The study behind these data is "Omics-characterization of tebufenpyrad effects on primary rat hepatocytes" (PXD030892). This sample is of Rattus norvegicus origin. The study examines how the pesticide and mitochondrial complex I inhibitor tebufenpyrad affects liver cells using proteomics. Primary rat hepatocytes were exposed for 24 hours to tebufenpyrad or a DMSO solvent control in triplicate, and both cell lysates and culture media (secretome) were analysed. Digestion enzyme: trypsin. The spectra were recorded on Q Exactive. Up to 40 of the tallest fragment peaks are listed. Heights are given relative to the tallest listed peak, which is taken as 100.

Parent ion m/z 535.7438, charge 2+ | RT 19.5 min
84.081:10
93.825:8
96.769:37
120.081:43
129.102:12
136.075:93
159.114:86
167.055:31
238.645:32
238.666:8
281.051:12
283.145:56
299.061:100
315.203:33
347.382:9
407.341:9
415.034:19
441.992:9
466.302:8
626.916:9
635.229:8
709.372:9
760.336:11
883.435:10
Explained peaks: 136.075 = imm Y | 283.145 = a(2) | 120.081 = imm F | 315.203 = y(3) | 129.102 = y(1)-H2O | 760.336 = y(8) | 84.081 = imm K-NH3
Possible sequences: {"YFGGTDDPAK": "uncertain, 60%"}